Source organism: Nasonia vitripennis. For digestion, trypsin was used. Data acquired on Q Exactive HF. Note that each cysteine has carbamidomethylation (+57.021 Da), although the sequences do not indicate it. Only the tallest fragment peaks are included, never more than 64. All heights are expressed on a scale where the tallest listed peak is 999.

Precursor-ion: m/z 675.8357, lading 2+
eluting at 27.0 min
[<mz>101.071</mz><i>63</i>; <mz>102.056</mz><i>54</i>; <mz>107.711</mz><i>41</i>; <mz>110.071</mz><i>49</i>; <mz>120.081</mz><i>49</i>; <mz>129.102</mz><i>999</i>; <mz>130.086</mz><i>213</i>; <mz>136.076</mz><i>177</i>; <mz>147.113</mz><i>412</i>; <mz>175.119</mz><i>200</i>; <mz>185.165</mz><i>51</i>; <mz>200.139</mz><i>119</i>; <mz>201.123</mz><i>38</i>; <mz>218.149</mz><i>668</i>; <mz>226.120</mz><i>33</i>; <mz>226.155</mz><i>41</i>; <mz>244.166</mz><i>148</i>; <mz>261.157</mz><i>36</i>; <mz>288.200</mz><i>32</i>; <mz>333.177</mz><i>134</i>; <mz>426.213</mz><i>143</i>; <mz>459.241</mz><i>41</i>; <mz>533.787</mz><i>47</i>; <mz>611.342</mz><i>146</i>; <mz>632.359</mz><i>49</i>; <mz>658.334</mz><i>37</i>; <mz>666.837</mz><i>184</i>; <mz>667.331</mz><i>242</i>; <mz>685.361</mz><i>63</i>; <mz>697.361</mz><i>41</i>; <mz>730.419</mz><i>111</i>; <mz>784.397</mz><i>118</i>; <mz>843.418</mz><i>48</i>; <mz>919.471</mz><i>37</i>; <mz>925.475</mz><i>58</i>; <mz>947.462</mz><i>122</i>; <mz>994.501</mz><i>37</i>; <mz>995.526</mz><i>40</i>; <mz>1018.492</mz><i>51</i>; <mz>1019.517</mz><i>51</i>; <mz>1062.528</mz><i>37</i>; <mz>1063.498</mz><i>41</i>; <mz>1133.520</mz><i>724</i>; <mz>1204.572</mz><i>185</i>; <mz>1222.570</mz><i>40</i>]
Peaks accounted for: 147.113 [y1 +K], 218.149 [y2 +A], 333.177 [y3 +D], 925.475 [y9], 426.213 [b4], 697.361 [b7 +IAS], 784.397 [b8 +S], 947.462 [b9 +Y], 1018.492 [b10 +A], 1133.520 [b11 +D], 1204.572 [b12 +A], 129.102 [y1-H2O], 130.086 [y1-NH3], 200.139 [y2-H2O], 201.123 [y2-NH3], 666.837 [precursor-H2O++], 667.331 [precursor-NH3++], 136.076 [imm. Y]
Best candidate: RPGDIASSYADAK (firm)
Modifications: none
Molecular formula: C57H91N17O21
Backbone bonds with an ion: 7 of 12
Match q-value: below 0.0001
Observed mass: 1349.657 Da
Stretches of unproven order: R1-D4, I5-S7